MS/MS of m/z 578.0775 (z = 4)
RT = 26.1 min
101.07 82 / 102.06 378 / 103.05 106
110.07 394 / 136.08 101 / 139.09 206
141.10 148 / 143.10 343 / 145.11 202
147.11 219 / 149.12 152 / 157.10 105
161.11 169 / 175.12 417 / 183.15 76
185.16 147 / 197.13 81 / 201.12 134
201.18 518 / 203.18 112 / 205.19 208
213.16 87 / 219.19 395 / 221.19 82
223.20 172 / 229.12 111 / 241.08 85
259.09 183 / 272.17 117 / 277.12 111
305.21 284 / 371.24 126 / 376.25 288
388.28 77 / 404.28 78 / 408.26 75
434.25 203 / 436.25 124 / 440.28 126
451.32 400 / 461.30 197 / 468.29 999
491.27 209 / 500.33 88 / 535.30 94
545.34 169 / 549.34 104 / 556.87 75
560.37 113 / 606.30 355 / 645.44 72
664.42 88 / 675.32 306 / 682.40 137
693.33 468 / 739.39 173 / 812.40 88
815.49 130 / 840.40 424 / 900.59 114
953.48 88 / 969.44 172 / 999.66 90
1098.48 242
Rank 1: (itraq8)-ADDSFEEVIVK(itraq8)PPVR
Probability: 99%
Lower-ranked matches: none found
Modified residues: an iTRAQ 8-plex tag on the N-terminus and an iTRAQ 8-plex tag on K11
Monoisotopic mass: 2308.2888 Da
Error: -3.4 ppm
Share of listed intensity explained: 41%
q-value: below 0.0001
Organism: Acanthochromis polyacanthus
Peak assignments: {"y(4)": 468.29, "b(4)": 693.33, "b(5)": 840.40, "y(1)": 175.12, "Imm-E": 102.06, "b(3)": 606.30, "b(4)-H2O": 675.32, "b(1)": 376.25, "tag ion": 305.21, "b(7)": 1098.48, "b(2)": 491.27, "b(6)": 969.44, "y(3)": 371.24, "y(5)": 900.59, "y(6)": 999.66, "a(5)": 812.40, "y(6)++": 500.33, "y(7)++": 556.87}

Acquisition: Taxon: Acanthochromis polyacanthus. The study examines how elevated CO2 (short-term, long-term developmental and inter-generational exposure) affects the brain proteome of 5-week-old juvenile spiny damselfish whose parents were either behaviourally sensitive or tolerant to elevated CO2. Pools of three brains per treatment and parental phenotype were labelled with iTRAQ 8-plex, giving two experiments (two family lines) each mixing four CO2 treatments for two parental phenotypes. Recorded for this sample: material: whole brain; time: juvenile, 5 weeks old; extract: protein, tryptic peptides, SCX fractionated; mixed channels: control and elevated CO2 (short-term, long-term, inter-generational) for sensitive and tolerant parental phenotypes. Enzymatic digestion was performed using trypsin. Spectra were acquired on Q Exactive HF.